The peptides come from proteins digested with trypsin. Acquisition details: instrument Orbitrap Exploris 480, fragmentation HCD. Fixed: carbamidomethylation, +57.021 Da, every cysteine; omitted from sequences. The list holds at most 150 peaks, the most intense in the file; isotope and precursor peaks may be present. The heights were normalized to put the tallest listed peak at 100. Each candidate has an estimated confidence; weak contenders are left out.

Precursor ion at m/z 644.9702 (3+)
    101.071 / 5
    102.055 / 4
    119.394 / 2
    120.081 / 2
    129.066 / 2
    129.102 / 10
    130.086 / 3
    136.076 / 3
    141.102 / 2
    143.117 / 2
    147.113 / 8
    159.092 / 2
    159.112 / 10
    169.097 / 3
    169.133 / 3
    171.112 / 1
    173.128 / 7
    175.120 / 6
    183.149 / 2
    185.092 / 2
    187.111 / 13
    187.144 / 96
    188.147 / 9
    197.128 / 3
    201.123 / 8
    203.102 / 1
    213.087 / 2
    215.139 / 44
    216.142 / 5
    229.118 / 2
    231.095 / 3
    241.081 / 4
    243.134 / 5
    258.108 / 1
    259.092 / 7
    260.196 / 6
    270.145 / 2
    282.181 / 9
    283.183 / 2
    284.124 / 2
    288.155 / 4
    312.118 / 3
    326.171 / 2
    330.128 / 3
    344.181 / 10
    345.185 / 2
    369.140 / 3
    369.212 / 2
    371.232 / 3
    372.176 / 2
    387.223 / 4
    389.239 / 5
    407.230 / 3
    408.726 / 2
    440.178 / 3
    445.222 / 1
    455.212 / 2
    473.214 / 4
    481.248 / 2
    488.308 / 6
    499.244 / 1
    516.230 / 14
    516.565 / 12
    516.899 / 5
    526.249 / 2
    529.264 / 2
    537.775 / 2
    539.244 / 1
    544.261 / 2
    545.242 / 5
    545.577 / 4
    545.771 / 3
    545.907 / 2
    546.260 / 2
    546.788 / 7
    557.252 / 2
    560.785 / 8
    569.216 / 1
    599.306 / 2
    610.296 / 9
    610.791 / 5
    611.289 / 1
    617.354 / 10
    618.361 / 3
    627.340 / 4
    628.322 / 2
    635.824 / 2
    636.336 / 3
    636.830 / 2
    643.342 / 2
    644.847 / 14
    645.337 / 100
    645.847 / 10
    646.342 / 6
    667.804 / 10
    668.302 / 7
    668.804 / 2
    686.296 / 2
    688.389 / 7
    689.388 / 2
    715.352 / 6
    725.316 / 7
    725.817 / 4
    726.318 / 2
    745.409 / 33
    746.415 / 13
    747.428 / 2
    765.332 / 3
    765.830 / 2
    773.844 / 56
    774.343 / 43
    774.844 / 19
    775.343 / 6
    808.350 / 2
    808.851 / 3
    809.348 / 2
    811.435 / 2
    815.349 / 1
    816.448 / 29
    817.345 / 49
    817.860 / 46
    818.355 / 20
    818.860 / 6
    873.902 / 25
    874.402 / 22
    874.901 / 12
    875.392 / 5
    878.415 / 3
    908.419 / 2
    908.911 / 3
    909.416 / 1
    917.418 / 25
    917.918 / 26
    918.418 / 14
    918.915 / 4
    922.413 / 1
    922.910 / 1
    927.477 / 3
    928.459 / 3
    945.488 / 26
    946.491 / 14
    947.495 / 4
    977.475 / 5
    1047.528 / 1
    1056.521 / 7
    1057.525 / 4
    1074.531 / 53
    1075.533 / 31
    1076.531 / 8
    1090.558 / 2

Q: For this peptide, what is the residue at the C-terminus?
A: Arginine, written R.

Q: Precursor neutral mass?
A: Mass (neutral) 1931.889 Da, computed as (m/z − 1.00728) × 3.

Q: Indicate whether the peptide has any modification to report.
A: None to report.

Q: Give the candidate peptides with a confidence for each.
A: VSISPDDEECVERLER (confidence 99%)

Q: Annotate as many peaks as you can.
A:
* 102.055 = imm. E
* 159.112 = a2
* 169.097 = b2-H2O
* 175.120 = y1
* 187.111 = b2
* 270.145 = SIS-H2O internal
* 282.181 = b3-H2O
* 283.183 = b3-H2O isotope
* 288.155 = SIS internal
* 369.212 = b4-H2O
* 387.223 = b4
* 481.248 = y7++
* 545.242 = y13+++
* 545.577 = y13+++ isotope
* 545.771 = y8++
* 545.907 = y13+++ 2nd isotope
* 599.306 = b6
* 610.296 = y9++
* 667.804 = y10++
* 668.302 = y10++ isotope
* 668.804 = y10++ 2nd isotope
* 725.316 = y11++
* 725.817 = y11++ isotope
* 726.318 = y11++ 2nd isotope
* 765.332 = y12-NH3++
* 765.830 = y12-NH3++ isotope
* 773.844 = y12++
* 774.343 = y12++ isotope
* 774.844 = y12++ 2nd isotope
* 775.343 = y12++ 3rd isotope
* 808.350 = y13-H2O++
* 808.851 = y13-NH3++
* 809.348 = y13-NH3++ isotope
* 873.902 = y14++
* 874.402 = y14++ isotope
* 874.901 = y14++ 2nd isotope
* 908.419 = y15-H2O++
* 917.418 = y15++
* 917.918 = y15++ isotope
* 918.418 = y15++ 2nd isotope
* 918.915 = y15++ 3rd isotope
Another precursor seems to contribute: TLEEAGAEVELK (2+), giving y1 147.113, b2 215.139, y2 260.196, b3 344.181, y3 389.239, y4 488.308, b5 544.261, y5 617.354, y6 688.389, y7 745.409, y8 816.448, y9 945.488, y10 1074.531